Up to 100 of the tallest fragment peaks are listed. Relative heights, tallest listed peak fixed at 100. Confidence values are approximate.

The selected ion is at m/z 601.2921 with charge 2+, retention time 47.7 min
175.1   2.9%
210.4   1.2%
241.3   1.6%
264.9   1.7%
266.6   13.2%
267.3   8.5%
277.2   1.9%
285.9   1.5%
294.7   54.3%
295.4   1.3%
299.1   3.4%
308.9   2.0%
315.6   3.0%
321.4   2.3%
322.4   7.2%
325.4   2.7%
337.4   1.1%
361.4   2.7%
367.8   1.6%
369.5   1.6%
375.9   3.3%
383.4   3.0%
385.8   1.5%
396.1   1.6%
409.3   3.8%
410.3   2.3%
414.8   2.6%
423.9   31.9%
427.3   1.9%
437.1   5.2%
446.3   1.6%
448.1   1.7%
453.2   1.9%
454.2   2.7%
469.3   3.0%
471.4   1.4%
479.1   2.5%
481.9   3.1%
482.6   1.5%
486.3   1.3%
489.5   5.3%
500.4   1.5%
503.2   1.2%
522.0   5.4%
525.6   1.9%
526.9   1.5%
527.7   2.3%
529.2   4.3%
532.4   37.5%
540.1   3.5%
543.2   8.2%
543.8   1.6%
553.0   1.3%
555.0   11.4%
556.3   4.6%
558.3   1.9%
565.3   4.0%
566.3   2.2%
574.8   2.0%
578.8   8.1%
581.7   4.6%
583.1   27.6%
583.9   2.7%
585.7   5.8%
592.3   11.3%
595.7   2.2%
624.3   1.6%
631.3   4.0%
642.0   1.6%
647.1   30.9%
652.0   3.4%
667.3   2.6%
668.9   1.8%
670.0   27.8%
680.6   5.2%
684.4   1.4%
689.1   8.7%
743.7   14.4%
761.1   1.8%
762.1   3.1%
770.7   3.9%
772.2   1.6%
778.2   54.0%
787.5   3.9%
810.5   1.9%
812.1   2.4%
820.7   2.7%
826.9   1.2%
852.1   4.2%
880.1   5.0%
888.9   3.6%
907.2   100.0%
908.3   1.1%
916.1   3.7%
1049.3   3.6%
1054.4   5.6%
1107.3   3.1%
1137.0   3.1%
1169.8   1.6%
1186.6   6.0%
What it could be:
#1 FFEMDPLFR, 99%
PTMs: none
Formula: C58H80N12O14S
Share of listed intensity explained: 58%
Bond coverage: 7 of 8
Assignments: 175.1 [y1], 266.6 [y4++], 294.7 [b2], 423.9 [b3], 454.2 [y7++], 527.7 [y8++], 532.4 [y4], 555.0 [b4], 592.3 [parent-H2O++], 647.1 [y5], 652.0 [b5-H2O], 670.0 [b5], 778.2 [y6], 880.1 [b7], 907.2 [y7], 908.3 [y7 isotope], 1054.4 [y8]

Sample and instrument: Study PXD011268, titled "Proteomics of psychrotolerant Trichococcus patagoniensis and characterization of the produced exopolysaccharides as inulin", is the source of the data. Species sampled: Trichococcus patagoniensis. Sample conditions: strain: DSM 18806T; material: cells; treatment: growth at 30 °C; extract: French press lysate, in-gel tryptic digest; fraction: gel slice a. Proteins were proteolysed with trypsin. For these measurements the instrument was LTQ Orbitrap and fragmentation was done by CID. Expect fragment mass errors of up to 0.5 m/z.